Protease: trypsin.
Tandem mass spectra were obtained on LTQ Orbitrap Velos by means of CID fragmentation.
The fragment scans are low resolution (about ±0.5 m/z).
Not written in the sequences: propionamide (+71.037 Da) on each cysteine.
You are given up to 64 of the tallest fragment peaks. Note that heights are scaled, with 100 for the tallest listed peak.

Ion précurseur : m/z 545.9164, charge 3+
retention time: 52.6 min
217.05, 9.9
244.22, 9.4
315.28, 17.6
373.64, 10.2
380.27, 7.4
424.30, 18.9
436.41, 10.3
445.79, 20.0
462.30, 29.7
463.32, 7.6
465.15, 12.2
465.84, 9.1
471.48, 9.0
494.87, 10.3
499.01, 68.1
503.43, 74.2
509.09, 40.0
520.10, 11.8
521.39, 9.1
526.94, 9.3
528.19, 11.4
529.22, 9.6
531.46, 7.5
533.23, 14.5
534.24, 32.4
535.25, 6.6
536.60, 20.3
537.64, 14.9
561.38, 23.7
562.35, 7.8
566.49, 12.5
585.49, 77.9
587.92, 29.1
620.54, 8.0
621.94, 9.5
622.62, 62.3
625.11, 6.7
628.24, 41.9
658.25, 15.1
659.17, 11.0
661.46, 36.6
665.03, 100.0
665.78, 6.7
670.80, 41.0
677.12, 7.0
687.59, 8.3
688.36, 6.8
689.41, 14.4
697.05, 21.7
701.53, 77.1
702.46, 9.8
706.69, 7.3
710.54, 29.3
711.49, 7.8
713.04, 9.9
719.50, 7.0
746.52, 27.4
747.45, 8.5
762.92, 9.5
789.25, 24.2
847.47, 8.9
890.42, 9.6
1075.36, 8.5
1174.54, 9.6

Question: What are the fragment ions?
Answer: 244.22 y2 +PK | 315.28 y3 +A | 462.30 y4 +F | 561.38 y5 +V | 689.41 y6 +Q | 746.52 y7 +G | 373.64 y7^2 | 847.47 y8 +T | 424.30 y8^2 | 710.54 y12^2 | 217.05 b2 +SE | 380.27 b3 +Y | 658.25 b5 +YD | 789.25 b6 +M | 890.42 b7 +T | 445.79 b7^2 | 1075.36 b9 +GQ | 1174.54 b10 +V | 587.92 b10^2 | 661.46 b11^2 +F | 697.05 b12^2 +A | 701.53 y12-H2O^2 | 463.32 y4 iso1 | 562.35 y5 iso1 | 747.45 y7 iso1

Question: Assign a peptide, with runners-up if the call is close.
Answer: SEYYDMTGQVFAPK
Reliability: very high

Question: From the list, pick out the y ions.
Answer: y2, y3, y4, y5, y6, y7, y8 and y12.

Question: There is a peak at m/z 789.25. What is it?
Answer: Ion b6 is the peak at m/z 789.25: the first 6 residues (SEYYDM), charge 1+.

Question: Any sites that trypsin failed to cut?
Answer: Zero missed sites.